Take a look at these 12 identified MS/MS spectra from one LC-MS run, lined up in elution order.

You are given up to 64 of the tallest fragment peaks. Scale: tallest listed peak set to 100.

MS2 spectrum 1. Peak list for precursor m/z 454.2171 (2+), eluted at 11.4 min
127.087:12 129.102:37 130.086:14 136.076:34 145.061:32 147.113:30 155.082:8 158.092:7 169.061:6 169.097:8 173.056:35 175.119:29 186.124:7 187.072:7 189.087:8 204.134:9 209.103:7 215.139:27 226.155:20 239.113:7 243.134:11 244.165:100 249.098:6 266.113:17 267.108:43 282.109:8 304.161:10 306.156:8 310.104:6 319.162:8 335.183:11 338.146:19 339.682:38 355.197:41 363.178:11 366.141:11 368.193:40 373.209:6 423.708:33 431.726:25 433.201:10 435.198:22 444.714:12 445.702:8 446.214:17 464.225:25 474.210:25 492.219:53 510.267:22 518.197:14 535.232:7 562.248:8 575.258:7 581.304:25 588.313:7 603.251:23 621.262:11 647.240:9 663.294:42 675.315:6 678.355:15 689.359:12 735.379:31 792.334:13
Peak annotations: 147.113: y1+ +K; 244.165: y2+ +P; 373.209: y3+ +E; 510.267: y4+ +H; 581.304: y5+ +A; 678.355: y6+ +P; 339.682: y6++; 735.379: y7+ +G; 368.193: y7++; 173.056: b1+ +(carb)-E; 129.102: y1-H2O+; 130.086: y1-NH3+; 226.155: y2-H2O+; 355.197: y3-H2O+; 145.061: a1+; 445.702: precursor-NH3++; 306.156: PAH internal; 338.146: AHE internal; 363.178: GPAH internal; 435.198: PAHE internal
Assignment: (carb)-EGPAHEPK 99%
Modified residues: carbamylation on the N-terminus; Chemical formula: C38H58N12O14; Source protein: Double-stranded RNA-specific adenosine deaminase (ADAR, P55265); Residues: 638-645; Taxon: Homo sapiens; Neutral mass: 906.420 Da

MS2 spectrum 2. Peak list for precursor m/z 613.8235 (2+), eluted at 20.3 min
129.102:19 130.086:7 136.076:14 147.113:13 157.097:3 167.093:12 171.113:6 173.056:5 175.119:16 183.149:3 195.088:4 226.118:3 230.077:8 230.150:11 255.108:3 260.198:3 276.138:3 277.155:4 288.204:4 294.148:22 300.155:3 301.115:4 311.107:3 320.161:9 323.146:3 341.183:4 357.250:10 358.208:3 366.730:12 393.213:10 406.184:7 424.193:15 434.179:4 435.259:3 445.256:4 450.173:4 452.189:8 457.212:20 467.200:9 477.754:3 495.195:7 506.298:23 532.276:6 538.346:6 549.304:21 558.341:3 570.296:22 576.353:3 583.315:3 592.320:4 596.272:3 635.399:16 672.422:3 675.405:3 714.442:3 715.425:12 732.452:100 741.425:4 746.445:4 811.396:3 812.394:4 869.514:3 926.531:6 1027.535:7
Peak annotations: 175.119: y1+ +R; 288.204: y2+ +L; 538.346: y4+ +LH; 635.399: y5+ +P; 732.452: y6+ +P; 366.730: y6++; 869.514: y7+ +H; 435.259: y7++; 926.531: y8+ +G; 173.056: b1+ +(carb)-E; 230.077: b2+ +G; 301.115: b3+ +A; 495.195: b5+ +GH; 715.425: y6-NH3+; 467.200: a5+; 323.146: GAGH internal; 445.256: HPPL internal; 558.341: PPLHL internal
Assignment: (carb)-EGAGHPPLHLR 99%
Modified residues: carbamylation on the N-terminus; Chemical formula: C53H83N19O15; Source protein: Leukocyte immunoglobulin-like receptor subfamily A member 2 (LILRA2, Q8N149); Residues: 358-368; Taxon: Homo sapiens; Neutral mass: 1225.632 Da

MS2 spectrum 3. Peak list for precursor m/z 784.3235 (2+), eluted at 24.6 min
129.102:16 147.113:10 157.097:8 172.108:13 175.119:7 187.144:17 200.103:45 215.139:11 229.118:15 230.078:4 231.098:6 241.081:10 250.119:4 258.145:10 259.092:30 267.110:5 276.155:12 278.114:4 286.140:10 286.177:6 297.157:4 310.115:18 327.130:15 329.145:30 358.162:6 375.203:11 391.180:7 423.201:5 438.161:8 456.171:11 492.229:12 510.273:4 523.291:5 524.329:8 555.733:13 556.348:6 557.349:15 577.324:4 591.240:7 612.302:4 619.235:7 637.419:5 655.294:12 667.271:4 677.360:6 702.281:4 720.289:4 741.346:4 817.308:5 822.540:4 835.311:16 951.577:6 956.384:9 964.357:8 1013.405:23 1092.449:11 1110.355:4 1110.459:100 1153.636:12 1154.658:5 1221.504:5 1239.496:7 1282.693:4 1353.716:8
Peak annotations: 147.113: y1+ +K; 276.155: y2+ +E; 391.180: y3+ +D; 492.229: y4+ +T; 655.294: y5+ +Y; 956.384: y8+ +GDE; 1013.405: y9+ +G; 1110.459: y10+ +P; 555.733: y10++; 1239.496: y11+ +E; 200.103: b2+ +(carb)-GV; 329.145: b3+ +E; 129.102: y1-H2O+; 258.145: y2-H2O+; 1092.449: y10-H2O+; 172.108: a2+; 229.118: VE internal; 230.078: GGD internal; 231.098: EE-CO internal; 241.081: EE-H2O internal; 259.092: EE internal; 327.130: PGGD internal; 358.162: VEE internal; 456.171: PGGDE internal; 619.235: PGGDEY internal
Assignment: (carb)-GVEEPGGDEYTDEK 99%
Modified residues: carbamylation on the N-terminus; Chemical formula: C64H94N16O30; Source protein: Rho GTPase-activating protein 30 (ARHGAP30, Q7Z6I6); Residues: 733-746; Taxon: Homo sapiens; Neutral mass: 1566.632 Da

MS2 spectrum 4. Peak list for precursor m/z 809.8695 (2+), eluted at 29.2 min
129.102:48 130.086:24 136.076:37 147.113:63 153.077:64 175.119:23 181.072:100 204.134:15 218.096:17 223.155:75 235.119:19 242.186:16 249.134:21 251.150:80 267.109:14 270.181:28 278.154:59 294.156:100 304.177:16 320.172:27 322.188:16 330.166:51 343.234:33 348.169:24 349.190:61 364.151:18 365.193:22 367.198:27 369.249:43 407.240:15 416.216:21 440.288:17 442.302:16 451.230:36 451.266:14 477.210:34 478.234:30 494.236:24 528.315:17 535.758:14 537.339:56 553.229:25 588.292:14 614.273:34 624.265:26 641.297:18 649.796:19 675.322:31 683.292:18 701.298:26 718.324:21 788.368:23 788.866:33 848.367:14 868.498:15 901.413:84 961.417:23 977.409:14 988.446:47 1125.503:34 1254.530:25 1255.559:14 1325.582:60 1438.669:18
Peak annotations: 147.113: y1+ +K; 278.154: y2+ +M; 349.190: y3+ +A; 478.234: y4+ +E; 641.297: y5+ +Y; 901.413: y7+ +PY; 988.446: y8+ +S; 1125.503: y9+ +H; 1325.582: y11+ +AE; 1438.669: y12+ +L; 181.072: b1+ +(carb)-H; 294.156: b2+ +L; 365.193: b3+ +A; 494.236: b4+ +E; 718.324: b6+ +HS; 129.102: y1-H2O+; 130.086: y1-NH3+; 624.265: y5-NH3+; 153.077: a1+; 267.109: EH internal; 364.151: YEA internal; 451.230: LAEH internal; 553.229: PYYE internal; 136.076: Y immonium
Assignment: (carb)-HLAEHSPYYEAMK 99%
Modified residues: carbamylation on the N-terminus; Chemical formula: C72H103N19O22S; Source protein: Heat shock protein 75 kDa, mitochondrial (TRAP1, Q12931); Residues: 506-518; Taxon: Homo sapiens; Neutral mass: 1617.724 Da

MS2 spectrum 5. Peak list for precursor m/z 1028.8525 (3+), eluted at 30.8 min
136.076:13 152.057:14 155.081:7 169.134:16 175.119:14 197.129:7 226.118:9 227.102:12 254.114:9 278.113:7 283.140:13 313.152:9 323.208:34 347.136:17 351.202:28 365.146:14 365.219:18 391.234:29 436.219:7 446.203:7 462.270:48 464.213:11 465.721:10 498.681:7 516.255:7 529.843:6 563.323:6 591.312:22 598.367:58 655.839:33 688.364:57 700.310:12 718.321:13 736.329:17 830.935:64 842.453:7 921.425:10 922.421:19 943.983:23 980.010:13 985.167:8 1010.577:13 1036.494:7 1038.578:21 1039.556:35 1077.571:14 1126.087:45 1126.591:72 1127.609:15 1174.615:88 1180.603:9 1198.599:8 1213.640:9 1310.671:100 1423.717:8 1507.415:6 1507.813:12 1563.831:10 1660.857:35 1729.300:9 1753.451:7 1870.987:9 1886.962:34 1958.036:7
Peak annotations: 175.119: y1+ +R; 598.367: y5+; 1039.556: y9+; 1126.591: y10+ +S; 1310.671: y12+ +PS; 655.839: y12++; 1563.831: y15+ +GPV; 1660.857: y16+ +P; 830.935: y16++; 1886.962: y18+ +PE; 943.983: y18++; 1077.571: y21++ +PVA; 1126.087: y22++ +P; 1174.615: y23++ +P; 278.113: b3+ +YGG; 365.146: b4+ +S; 464.213: b5+ +V; 736.329: b8+ +GSQ; 1423.717: y29-NH3++; 347.136: b4-H2O+; 446.203: b5-H2O+; 718.321: b8-H2O+; 436.219: a5+; 155.081: PG internal; 169.134: PV-CO internal; 197.129: PV internal; 226.118: QP internal; 227.102: PE internal; 313.152: SQP internal; 351.202: PGPV internal; 365.219: PPVA internal; 391.234: PPPV internal; 462.270: PPPVA internal; 591.312: PPVAPE internal; 136.076: Y immonium
Assignment: YGGSVGSQPPPVAPEPGPVPSSPSQEPPTKR selected as M+1 90%
Modified residues: none; Chemical formula: C136H211N37O45; Source protein: UBX domain-containing protein 1 (UBXN1, Q04323); Residues: 179-209; Taxon: Homo sapiens; Neutral mass: 3083.536 Da (M+1 peak)

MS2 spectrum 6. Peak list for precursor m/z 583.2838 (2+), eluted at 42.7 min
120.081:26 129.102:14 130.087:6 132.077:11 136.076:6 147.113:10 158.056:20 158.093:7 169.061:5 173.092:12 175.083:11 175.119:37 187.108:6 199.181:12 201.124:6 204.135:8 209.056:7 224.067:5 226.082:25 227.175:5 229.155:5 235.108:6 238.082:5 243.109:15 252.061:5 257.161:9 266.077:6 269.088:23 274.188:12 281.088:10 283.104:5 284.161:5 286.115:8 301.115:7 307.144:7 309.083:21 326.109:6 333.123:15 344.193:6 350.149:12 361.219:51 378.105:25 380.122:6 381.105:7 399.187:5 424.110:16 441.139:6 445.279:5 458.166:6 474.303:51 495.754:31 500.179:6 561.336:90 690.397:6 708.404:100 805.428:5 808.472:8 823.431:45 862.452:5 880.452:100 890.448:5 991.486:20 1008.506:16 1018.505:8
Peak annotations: 175.119: y1+ +R; 274.188: y2+ +V; 361.219: y3+ +S; 474.303: y4+ +L; 561.336: y5+ +S; 708.404: y6+ +F; 823.431: y7+ +D; 880.452: y8+ +G; 1008.506: y9+ +Q; 158.056: b1+ +(carb)-N; 286.115: b2+ +Q; 458.166: b4+ +GD; 158.093: y1-NH3+; 257.161: y2-NH3+; 344.193: y3-NH3+; 690.397: y6-H2O+; 805.428: y7-H2O+; 991.486: y9-NH3+; 495.754: y9-H2O++; 269.088: b2-NH3+; 326.109: b3-NH3+; 441.139: b4-NH3+; 187.108: SV internal; 201.124: SL internal; 235.108: FS internal; 301.115: QGD internal; 120.081: F immonium
Assignment: (carb)-NQGDFSLSVR 99%
Modified residues: carbamylation on the N-terminus; Chemical formula: C48H76N16O18; Source protein: Tyrosine-protein phosphatase non-receptor type 6 (PTPN6, P29350); Residues: 35-44; Taxon: Homo sapiens; Neutral mass: 1164.553 Da

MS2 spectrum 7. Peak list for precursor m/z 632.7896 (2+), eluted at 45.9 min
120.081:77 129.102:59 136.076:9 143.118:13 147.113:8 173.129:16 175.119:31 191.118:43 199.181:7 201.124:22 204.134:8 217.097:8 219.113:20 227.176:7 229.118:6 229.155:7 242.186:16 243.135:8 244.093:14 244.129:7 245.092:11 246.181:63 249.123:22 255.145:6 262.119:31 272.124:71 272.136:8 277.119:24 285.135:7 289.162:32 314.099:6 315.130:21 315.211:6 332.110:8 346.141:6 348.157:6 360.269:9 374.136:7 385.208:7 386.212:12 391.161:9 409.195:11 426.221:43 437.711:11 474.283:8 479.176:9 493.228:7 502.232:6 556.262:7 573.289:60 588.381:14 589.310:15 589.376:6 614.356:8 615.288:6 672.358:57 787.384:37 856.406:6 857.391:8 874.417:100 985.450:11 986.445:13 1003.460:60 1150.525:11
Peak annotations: 175.119: y1+ +R; 289.162: y2+ +N; 426.221: y3+ +H; 573.289: y4+ +F; 672.358: y5+ +V; 787.384: y6+ +D; 874.417: y7+ +S; 437.711: y7++; 1003.460: y8+ +E; 502.232: y8++; 1150.525: y9+ +F; 262.119: b2+ +(carb)-AF; 391.161: b3+ +E; 272.136: y2-NH3+; 409.195: y3-NH3+; 556.262: y4-NH3+; 856.406: y7-H2O+; 857.391: y7-NH3+; 985.450: y8-H2O+; 493.228: y8-H2O++; 249.123: FE-CO internal; 277.119: FE internal; 285.135: FH internal; 314.099: ESD-H2O internal; 332.110: ESD internal; 479.176: FESD internal; 120.081: F immonium; 986.445: y8-H2O+ M+1
Assignment: (carb)-AFESDVFHNR 99%
Modified residues: carbamylation on the N-terminus; Chemical formula: C55H77N17O18; Source protein: TRAF-type zinc finger domain-containing protein 1 (TRAFD1, O14545); Residues: 188-197; Taxon: Homo sapiens; Neutral mass: 1263.565 Da

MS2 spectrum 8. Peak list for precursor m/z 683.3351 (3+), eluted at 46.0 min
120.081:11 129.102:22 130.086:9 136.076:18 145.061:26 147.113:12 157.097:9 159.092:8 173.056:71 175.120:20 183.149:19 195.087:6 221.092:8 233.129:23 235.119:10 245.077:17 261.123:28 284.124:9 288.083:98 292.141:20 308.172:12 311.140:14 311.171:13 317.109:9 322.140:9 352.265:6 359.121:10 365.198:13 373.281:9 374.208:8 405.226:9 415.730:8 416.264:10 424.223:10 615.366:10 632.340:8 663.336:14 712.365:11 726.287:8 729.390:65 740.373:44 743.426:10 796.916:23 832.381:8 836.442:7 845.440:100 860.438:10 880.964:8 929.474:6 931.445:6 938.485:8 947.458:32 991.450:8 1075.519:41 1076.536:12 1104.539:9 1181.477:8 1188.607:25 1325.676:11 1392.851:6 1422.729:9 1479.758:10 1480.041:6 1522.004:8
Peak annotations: 175.120: y1+ +R; 416.264: y3+ +QI; 632.340: y5+ +SE; 729.390: y6+ +P; 365.198: y6++; 860.438: y7+ +M; 947.458: y8+ +S; 1075.519: y9+ +Q; 1188.607: y10+ +L; 1325.676: y11+ +H; 663.336: y11++; 1422.729: y12+ +P; 1479.758: y13+ +G; 740.373: y13++; 796.916: y14++ +I; 845.440: y15++ +P; 880.964: y16++ +A; 938.485: y17++ +D; 173.056: b1+ +(carb)-E; 288.083: b2+ +D; 359.121: b3+ +A; 712.365: y6-NH3+; 836.442: y15-H2O++; 929.474: y17-H2O++; 145.061: a1+; 235.119: PH internal; 284.124: DAP internal; 292.141: GPH internal; 405.226: IGPH internal; 615.366: PIGPHL internal
Assignment: (carb)-EDAPIGPHLQSMPSEQIR 99%
Modified residues: carbamylation on the N-terminus; Chemical formula: C86H138N26O30S; Source protein: Eukaryotic translation initiation factor 3 subunit A (EIF3A, Q14152); Residues: 503-520; Taxon: Homo sapiens; Neutral mass: 2046.983 Da

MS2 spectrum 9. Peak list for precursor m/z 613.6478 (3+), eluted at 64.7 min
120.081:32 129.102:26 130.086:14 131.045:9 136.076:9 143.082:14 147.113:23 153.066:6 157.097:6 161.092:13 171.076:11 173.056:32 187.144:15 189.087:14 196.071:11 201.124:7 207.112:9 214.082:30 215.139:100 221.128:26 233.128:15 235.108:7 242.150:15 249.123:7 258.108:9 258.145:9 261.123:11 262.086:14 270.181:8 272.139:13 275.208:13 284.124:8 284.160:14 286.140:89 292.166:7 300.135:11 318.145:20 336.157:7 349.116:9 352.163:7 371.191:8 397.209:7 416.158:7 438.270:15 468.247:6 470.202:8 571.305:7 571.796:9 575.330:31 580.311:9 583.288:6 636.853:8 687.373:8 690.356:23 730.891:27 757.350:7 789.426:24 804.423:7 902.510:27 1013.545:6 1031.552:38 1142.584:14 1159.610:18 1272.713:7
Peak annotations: 147.113: y1+ +K; 275.208: y2+ +K; 438.270: y3+ +Y; 575.330: y4+ +H; 690.356: y5+ +D; 789.426: y6+ +V; 902.510: y7+ +L; 1031.552: y8+ +E; 1159.610: y9+ +Q; 580.311: y9++; 636.853: y10++ +L; 687.373: y11++ +T; 730.891: y12++ +S; 804.423: y13++ +F; 131.045: b1+ +(carb)-S; 129.102: y1-H2O+; 130.086: y1-NH3+; 1013.545: y8-H2O+; 1142.584: y9-NH3+; 571.305: y9-H2O++; 571.796: y9-NH3++; 214.082: b2-H2O+; 318.145: TFS-H2O internal; 336.157: TFS internal; 352.163: VDH internal; 371.191: LQE internal; 416.158: DHY internal; 120.081: F immonium; 136.076: Y immonium
Assignment: (carb)-STFSTLQELVDHYKK 99%
Modified residues: carbamylation on the N-terminus; Chemical formula: C82H127N21O27; Source protein: Tyrosine-protein kinase HCK (HCK, P08631); Residues: 214-228; Taxon: Homo sapiens; Neutral mass: 1837.922 Da

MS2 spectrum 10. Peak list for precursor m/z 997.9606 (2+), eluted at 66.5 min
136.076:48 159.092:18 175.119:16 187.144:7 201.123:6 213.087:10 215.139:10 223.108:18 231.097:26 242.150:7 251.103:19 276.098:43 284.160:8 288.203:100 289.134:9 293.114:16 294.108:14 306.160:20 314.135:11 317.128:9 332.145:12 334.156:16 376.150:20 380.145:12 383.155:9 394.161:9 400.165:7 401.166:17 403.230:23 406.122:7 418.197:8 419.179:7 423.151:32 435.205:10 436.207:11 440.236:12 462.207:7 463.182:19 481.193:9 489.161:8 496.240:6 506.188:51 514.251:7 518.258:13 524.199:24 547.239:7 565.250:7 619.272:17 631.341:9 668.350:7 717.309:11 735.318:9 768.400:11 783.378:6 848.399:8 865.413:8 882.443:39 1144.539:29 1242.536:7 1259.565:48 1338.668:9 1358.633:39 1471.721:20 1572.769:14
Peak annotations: 175.119: y1+ +R; 288.203: y2+ +I; 403.230: y3+ +D; 518.258: y4+ +D; 631.341: y5+ +L; 768.400: y6+ +H; 882.443: y7+ +N; 1144.539: y9+ +FD; 1259.565: y10+ +D; 1358.633: y11+ +V; 1471.721: y12+ +L; 1572.769: y13+ +T; 294.108: b2+ +(carb)-SY; 423.151: b3+ +E; 524.199: b4+ +T; 865.413: y7-NH3+; 1242.536: y10-NH3+; 276.098: b2-H2O+; 506.188: b4-H2O+; 619.272: b5-H2O+; 187.144: TL-CO internal; 213.087: ET-H2O internal; 215.139: TL internal; 231.097: ET internal; 293.114: YE internal; 376.150: YET-H2O internal; 394.161: YET internal; 136.076: Y immonium
Assignment: (carb)-SYETLVDFDNHLDDIR 99%
Modified residues: carbamylation on the N-terminus; Chemical formula: C86H127N23O32; Source protein: ER membrane protein complex subunit 8 (EMC8, O43402); Residues: 179-194; Taxon: Homo sapiens; Neutral mass: 1993.907 Da

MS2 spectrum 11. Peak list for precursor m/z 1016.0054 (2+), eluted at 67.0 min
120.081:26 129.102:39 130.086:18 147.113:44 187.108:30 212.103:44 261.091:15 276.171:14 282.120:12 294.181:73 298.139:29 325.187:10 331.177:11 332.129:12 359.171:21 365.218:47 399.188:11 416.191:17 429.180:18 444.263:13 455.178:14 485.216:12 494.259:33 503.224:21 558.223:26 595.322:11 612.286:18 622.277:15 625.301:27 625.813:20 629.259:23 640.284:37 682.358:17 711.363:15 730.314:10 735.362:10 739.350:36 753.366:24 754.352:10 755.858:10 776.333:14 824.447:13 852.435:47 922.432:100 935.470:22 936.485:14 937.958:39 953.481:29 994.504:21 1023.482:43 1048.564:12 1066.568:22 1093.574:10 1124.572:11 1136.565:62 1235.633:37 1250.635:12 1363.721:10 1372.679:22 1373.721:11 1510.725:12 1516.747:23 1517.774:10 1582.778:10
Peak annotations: 147.113: y1+ +K; 294.181: y2+ +F; 365.218: y3+ +A; 494.259: y4+ +E; 625.301: y5+ +M; 922.432: y8+ +PAE; 1023.482: y9+ +T; 1136.565: y10+ +L; 1235.633: y11+ +V; 1516.747: y14+ +GSH; 937.958: y17++ +PNF; 130.086: y1-NH3+; 276.171: y2-H2O+; 129.102: a1+; 212.103: PN internal; 261.091: EM internal; 282.120: GSH internal; 298.139: PAE internal; 332.129: AEM internal; 359.171: PNF internal; 399.188: TPAE internal; 416.191: PNFG internal; 429.180: PAEM internal; 503.224: PNFGS internal; 558.223: PAEME internal; 629.259: PAEMEA internal; 640.284: PNFGSH internal; 120.081: F immonium
Assignment: (carb)-LPNFGSHVLTPAEMEAFK 99%
Modified residues: carbamylation on the N-terminus; Chemical formula: C92H139N23O27S; Source protein: GTPase-activating protein and VPS9 domain-containing protein 1 (GAPVD1, Q14C86); Residues: 871-888; Taxon: Homo sapiens; Neutral mass: 2029.996 Da

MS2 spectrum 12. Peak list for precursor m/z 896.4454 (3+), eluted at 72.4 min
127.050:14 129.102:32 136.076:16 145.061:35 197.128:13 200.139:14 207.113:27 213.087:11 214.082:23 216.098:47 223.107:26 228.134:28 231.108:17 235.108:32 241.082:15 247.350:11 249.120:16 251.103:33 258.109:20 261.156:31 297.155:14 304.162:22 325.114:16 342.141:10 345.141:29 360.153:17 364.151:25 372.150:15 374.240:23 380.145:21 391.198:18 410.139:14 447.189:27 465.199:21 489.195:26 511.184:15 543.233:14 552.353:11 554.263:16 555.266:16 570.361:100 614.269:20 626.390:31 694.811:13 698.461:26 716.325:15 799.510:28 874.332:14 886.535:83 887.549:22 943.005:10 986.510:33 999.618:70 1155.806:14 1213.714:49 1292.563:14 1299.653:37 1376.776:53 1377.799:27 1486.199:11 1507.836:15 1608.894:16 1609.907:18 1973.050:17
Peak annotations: 261.156: y2+ +NK; 374.240: y3+ +L; 570.361: y5+ +PV; 698.461: y6+ +K; 799.510: y7+ +T; 886.535: y8+ +S; 999.618: y9+ +L; 1213.714: y11+ +DV; 1376.776: y12+ +Y; 1507.836: y13+ +M; 1608.894: y14+ +T; 943.005: y16++ +FE; 986.510: y17++ +S; 145.061: b1+ +(carb)-T; 360.153: b3+ +SQ; 489.195: b4+ +E; 716.325: b6+ +NI; 129.102: y1-H2O+; 214.082: b2-H2O+; 342.141: b3-H2O+; 197.128: PV internal; 200.139: NI-CO internal; 207.113: SF-CO internal; 216.098: SQ internal; 228.134: NI internal; 235.108: SF internal; 258.109: QE internal; 345.141: SQE internal; 364.151: SFE internal; 372.150: QEN internal; 410.139: MYD internal; 465.199: SFET internal; 511.184: TMYD internal; 136.076: Y immonium; 1609.907: y14+ M+1
Assignment: (carb)-TSQENISFETMYDVLSTKPVLNK 99%
Modified residues: carbamylation on the N-terminus; Chemical formula: C117H187N29O41S; Source protein: Acid ceramidase (ASAH1, Q13510); Residues: 344-366; Taxon: Homo sapiens; Neutral mass: 2686.314 Da

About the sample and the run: The sample under study is from Homo sapiens. Sample conditions: clinical group: histologically normal; time: adult; material: monocytes; extract: basic reversed-phase peptide fractionation; method: basic reversed-phase fractionation, LTQ Orbitrap Elite; fraction: 17. The peptides result from digestion with trypsin. The technique used to fragment the peptides was HCD.